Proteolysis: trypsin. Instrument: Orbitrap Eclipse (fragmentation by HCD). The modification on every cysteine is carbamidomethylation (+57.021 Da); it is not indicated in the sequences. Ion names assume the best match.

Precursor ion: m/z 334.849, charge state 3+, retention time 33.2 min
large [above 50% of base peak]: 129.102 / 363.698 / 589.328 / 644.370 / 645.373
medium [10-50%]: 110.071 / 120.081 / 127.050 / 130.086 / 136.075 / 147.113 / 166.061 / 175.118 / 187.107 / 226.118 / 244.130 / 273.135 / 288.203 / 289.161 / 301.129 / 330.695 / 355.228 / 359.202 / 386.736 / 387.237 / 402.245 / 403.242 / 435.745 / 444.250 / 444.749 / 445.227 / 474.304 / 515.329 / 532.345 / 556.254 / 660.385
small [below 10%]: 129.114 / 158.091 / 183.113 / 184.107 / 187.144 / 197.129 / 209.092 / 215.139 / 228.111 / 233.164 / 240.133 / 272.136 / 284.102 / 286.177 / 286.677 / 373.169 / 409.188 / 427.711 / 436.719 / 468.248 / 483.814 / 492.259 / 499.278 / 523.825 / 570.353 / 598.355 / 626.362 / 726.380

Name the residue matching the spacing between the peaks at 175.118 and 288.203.
The gap equals 113.085 and corresponds to leucine or isoleucine (L/I), which has a residue mass of 113.084.

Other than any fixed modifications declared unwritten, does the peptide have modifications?
No reportable modification.

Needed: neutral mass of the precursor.
1001.525 Da, from (m/z − 1.00728) × 3.

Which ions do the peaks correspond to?
175.118: y1+, 288.203: y2+, 474.304: y4+, 589.328: y5+, 726.380: y6+, 363.698: y6++, 445.227: y7++, 158.091: y1-NH3+, 436.719: y7-NH3++, 110.071: imm(H), 129.114: imm(R), 136.075: imm(Y)

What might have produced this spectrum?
{"IYHDSVLR": "99%"}

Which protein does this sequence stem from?
Arpin (LOC100753100, A0A8C2MW47), residues 4 to 11; number of other genes with the same peptide: 1.